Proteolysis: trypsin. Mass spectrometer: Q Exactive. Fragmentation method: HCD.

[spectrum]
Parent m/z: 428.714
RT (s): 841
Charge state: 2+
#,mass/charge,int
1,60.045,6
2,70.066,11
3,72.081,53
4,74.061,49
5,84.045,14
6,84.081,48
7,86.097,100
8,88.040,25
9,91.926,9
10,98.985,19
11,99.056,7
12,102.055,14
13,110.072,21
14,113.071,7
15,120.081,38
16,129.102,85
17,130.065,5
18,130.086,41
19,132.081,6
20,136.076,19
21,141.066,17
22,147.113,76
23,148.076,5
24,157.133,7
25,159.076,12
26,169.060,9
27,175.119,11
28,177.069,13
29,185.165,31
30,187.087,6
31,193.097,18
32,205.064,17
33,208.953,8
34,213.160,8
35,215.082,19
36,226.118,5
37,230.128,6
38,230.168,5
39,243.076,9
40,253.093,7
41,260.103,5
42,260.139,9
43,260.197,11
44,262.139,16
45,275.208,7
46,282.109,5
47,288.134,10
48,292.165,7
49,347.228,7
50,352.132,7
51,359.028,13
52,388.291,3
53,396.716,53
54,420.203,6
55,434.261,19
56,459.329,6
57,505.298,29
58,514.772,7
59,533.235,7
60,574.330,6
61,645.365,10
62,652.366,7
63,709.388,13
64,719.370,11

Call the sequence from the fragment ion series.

The precursor's neutral mass is 855.413 Da, given m/z 428.714 and charge 2+.

y series, reading in from the C-terminus, initial value water plus a proton (19.018):
y1 147.113: +128.095 = K
y2 260.197: +113.084 = L/I
y3 347.228: +87.031 = S
y4 434.261: +87.033 = S
y5 505.298: +71.037 = A
y6 652.366: +147.068 = F
y7 709.388: +57.022 = G
What is left from the last y ion to MH+: 147.03 = M(+15.99)

b series, read from the N-terminus, beginning at a proton (1.007):
b2 205.064: +204.057 = a mass that would fit G + M(+15.99)
b3 352.132: +147.068 = F

Record: peptide M[Oxidation]GFASSIK, matched; mass 855.416 Da, calculated. Telling L from I takes more than these masses.

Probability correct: 99%
Fragment annotation: 60.045 [S immonium], 84.081 [K-NH3 immonium], 86.097 [L/I immonium], 120.081 [F immonium], 129.102 [y(1)-H2O], 130.086 [y(1)-NH3], 141.066 [b(2)-CH4SO], 147.113 [y(1)], 177.069 [a(2)], 205.064 [b(2)], 260.197 [y(2)], 288.134 [b(3)-CH4SO], 347.228 [y(3)], 352.132 [b(3)], 396.716 [p-CH4SO^2+], 420.203 [p-NH3^2+], 434.261 [y(4)], 505.298 [y(5)], 533.235 [b(6)-CH4SO], 652.366 [y(6)], 709.388 [y(7)]